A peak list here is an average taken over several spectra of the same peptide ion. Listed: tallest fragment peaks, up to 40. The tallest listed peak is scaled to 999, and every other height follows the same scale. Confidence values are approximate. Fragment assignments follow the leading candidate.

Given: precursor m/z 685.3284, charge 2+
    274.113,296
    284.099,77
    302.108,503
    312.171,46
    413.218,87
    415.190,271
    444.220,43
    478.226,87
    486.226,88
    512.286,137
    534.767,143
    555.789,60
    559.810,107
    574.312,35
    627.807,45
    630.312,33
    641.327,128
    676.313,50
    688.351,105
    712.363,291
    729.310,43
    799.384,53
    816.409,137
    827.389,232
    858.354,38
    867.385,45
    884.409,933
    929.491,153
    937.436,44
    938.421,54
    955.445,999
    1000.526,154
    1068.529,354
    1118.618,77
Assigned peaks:
312.171,y2 +HR
413.218,y3 +T
512.286,y4 +V
641.327,y5 +E
712.363,y6 +A
827.389,y7 +D
884.409,y8 +G
955.445,y9 +A
478.226,y9++
1068.529,y10 +L
534.767,y10++
627.807,y11++ +W
302.108,b2 +DW
415.190,b3 +L
486.226,b4 +A
729.310,b7 +GDA
858.354,b8 +E
867.385,y8-NH3
937.436,y9-H2O
938.421,y9-NH3
284.099,b2-H2O
274.113,a2
676.313,precursor-H2O++
Likeliest peptide: DWLAGDAEVTHR
How sure: near certain, 99%
Close rivals: none close
Chemical formula: C59H88N18O20; Calculated monoisotopic mass: 1368.6422 Da; Explained intensity: 84%

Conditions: Sample origin: Zea mays. Note that fragmentation was by CID.